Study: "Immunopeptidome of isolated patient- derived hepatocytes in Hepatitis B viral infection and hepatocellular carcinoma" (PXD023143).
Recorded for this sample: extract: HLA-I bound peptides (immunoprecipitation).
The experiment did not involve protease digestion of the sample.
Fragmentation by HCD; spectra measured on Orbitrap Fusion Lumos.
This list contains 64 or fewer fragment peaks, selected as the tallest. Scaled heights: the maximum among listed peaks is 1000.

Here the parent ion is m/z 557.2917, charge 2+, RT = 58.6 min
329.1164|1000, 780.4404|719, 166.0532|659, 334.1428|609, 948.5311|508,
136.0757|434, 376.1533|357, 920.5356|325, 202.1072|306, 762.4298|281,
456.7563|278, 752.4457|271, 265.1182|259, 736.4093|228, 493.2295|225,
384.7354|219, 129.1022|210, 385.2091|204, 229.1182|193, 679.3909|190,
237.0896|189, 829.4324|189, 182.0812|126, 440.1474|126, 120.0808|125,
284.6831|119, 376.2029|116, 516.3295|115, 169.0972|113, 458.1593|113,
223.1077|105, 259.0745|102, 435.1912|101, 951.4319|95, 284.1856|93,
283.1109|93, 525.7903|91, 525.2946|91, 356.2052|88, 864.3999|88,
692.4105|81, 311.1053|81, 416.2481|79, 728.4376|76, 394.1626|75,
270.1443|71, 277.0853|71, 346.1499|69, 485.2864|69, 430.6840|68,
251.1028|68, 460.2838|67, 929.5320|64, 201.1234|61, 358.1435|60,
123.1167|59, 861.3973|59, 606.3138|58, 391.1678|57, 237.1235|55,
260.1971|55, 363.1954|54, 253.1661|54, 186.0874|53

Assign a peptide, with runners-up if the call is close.
IRFVYTPAM[Oxidation] (0.99)

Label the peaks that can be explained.
120.0808 immonium F | 136.0757 immonium Y | 166.0532 y1 | 237.0896 y2 | 253.1661 b2-NH3 | 270.1443 y3-CH4SO | 334.1428 y3 | 435.1912 y4 | 516.3295 b4 | 525.2946 prec-CH4SO^2 | 679.3909 b5 | 752.4457 a6 | 762.4298 b6-H2O | 780.4404 b6 | 920.5356 a8 | 948.5311 b8

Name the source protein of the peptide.
Metalloproteinase inhibitor 1 (TIMP1, P01033), residues 81 to 89.

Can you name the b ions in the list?
b4, b5, b6 and b8.